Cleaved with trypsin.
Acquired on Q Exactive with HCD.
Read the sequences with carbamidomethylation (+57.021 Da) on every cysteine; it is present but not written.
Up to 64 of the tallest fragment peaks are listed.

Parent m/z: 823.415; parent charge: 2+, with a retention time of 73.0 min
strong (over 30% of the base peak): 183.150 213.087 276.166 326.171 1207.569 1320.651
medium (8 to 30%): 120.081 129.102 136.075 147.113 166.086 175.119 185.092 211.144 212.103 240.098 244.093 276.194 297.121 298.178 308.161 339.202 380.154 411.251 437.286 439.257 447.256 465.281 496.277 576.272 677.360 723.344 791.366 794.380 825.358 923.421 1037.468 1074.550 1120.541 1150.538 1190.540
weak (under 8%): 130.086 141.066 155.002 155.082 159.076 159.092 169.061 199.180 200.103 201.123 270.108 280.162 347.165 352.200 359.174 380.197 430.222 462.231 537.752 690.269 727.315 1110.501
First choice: DPILGLNEAFNADTR
P(correct): 99%
Monoisotopic mass: 1644.8107 Da; Matched intensity: 59%; Backbone bonds with an ion: 12 of 14; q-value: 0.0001; Precursor neutral mass: 1644.815 Da; Order not shown by the fragments: D1-P2, A12-D13
Identified fragments: 120.081 (imm(F)), 175.119 (y1), 183.150 (internal PI-CO), 185.092 (a2), 211.144 (internal PI), 213.087 (b2), 244.093 (internal NE), 276.166 (y2), 298.178 (a3), 308.161 (b3-H2O), 326.171 (b3), 439.257 (b4), 462.231 (y4), 496.277 (b5), 576.272 (y5), 723.344 (y6), 794.380 (y7), 923.421 (y8), 1037.468 (y9), 1150.538 (y10), 1190.540 (y11-NH3), 1207.569 (y11), 1320.651 (y12)